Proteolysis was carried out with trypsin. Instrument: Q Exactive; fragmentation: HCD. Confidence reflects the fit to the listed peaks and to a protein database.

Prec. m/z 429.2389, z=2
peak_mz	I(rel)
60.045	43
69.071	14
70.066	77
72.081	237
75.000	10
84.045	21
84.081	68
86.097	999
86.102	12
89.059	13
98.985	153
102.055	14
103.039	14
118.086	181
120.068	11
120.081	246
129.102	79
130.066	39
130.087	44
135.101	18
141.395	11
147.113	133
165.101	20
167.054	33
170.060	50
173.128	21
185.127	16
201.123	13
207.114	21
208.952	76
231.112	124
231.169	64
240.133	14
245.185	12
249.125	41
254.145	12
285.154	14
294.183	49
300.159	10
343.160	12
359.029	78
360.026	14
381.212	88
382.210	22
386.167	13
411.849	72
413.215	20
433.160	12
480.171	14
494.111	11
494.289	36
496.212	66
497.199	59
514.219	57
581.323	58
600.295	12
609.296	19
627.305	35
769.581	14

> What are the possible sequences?
QGVNDIIV (90%)

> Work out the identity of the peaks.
{"Imm-V": 72.081, "Imm-Q-NH3": 84.045, "Imm-L/I": 86.097, "y1+": 118.086, "y2+": 231.169, "b3+": 285.154, "internal-NDI": 343.160, "internal-GVND": 386.167, "b5-H2O+": 496.212, "b5-NH3+": 497.199, "b5+": 514.219, "b6-H2O+": 609.296, "b6+": 627.305}

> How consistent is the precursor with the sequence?
Against the calculated m/z of 429.2400, the error is -2.5 ppm.

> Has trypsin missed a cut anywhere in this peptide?
Zero missed sites.